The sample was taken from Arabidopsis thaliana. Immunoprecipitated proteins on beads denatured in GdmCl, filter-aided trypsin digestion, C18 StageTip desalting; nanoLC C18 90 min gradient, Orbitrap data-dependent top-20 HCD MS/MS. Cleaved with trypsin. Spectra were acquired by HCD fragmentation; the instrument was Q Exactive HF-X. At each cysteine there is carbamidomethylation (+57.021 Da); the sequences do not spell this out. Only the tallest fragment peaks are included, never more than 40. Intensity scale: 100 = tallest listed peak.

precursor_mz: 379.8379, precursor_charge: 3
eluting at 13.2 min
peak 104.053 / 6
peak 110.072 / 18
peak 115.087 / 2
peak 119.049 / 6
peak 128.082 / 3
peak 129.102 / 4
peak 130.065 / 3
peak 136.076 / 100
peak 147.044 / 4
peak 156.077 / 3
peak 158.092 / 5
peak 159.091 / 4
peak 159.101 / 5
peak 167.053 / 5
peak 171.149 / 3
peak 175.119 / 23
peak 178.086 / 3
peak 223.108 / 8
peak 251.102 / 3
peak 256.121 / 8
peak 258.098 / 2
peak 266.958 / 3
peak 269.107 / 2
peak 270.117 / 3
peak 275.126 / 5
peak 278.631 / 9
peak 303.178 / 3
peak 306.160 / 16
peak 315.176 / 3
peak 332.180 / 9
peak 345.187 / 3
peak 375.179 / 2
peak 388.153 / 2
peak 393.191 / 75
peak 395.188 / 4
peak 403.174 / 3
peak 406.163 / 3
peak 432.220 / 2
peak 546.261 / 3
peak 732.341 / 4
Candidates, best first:
1. MHHWNEQR [almost certain]
Modified residues: none
Formula: C48H68N18O13S
Cleavages seen: 6 of 7
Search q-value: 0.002
Neutral mass: 1136.492 Da
Marked peaks:
  104.053 imm(M)
  110.072 imm(H)
  158.092 y1-NH3
  159.091 imm(W)
  175.119 y1
  269.107 b2
  303.178 y2
  388.153 b3-H2O
  406.163 b3
  432.220 y3
  546.261 y4
  732.341 y5